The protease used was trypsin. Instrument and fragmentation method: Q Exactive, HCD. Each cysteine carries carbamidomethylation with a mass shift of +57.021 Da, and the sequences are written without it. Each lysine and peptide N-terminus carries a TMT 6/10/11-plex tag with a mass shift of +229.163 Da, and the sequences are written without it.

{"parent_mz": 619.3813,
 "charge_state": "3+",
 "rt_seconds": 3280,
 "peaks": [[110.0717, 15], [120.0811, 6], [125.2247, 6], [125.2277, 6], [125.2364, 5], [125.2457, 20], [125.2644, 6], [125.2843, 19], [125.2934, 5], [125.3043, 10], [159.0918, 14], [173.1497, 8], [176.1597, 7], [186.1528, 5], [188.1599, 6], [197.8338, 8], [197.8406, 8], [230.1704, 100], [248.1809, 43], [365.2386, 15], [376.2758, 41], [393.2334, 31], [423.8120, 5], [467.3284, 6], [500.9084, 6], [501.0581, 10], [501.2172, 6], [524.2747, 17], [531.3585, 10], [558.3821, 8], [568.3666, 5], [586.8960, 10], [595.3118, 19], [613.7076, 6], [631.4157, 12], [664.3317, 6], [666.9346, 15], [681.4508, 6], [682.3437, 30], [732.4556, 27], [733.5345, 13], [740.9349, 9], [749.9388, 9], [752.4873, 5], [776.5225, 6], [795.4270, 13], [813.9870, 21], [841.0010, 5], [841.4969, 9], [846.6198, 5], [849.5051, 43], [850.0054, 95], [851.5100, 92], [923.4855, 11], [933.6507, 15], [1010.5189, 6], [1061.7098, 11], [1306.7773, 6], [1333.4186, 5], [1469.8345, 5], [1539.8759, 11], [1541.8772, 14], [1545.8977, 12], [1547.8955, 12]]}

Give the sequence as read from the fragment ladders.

The neutral mass is 1855.122 Da for the 3+ precursor at m/z 619.3813.

In the y series, reading runs from the C-terminus and begins at water plus a proton (19.018):
y1 376.2758: +357.2580 = K(+229.16)
y2 733.5345: +357.2587 = K(+229.16)
y3 846.6198: +113.0853 = L/I
y4 933.6507: +87.0309 = S
y5 1061.7098: +128.0591 = Q
What remains between the final y ion and the whole peptide (MH+)? 794.42 = an unresolved gap

In the b series, reading runs from the N-terminus and begins at a proton (1.007):
b1 393.2334: +392.2261 = Y with the terminal +229.16
b2 524.2747: +131.0413 = M
b3 595.3118: +71.0371 = A
b4 682.3437: +87.0319 = S
b5 795.4270: +113.0833 = L/I
b6 923.4855: +128.0585 = Q
b7 1010.5189: +87.0334 = S
Spacing between the final b ion and MH+ minus water: 827.60 = an unresolved gap

The spectrum is assigned to YMASIQSLKK, calculated mass 1855.121 Da. Telling L from I takes more than these masses.

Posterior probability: 0.99
Explained peaks:
* 376.2758 = y1
* 733.5345 = y2
* 846.6198 = y3
* 423.8120 = y3(2+)
* 933.6507 = y4
* 467.3284 = y4(2+)
* 1061.7098 = y5
* 531.3585 = y5(2+)
* 631.4157 = y7(2+)
* 666.9346 = y8(2+)
* 732.4556 = y9(2+)
* 393.2334 = b1
* 524.2747 = b2
* 595.3118 = b3
* 682.3437 = b4
* 795.4270 = b5
* 923.4855 = b6
* 1010.5189 = b7
* 740.9349 = b9(2+)
* 664.3317 = b4-H2O
* 365.2386 = a1
* 613.7076 = precursor-NH3(3+)
* 558.3821 = SLK internal
* 230.1704 = whole tag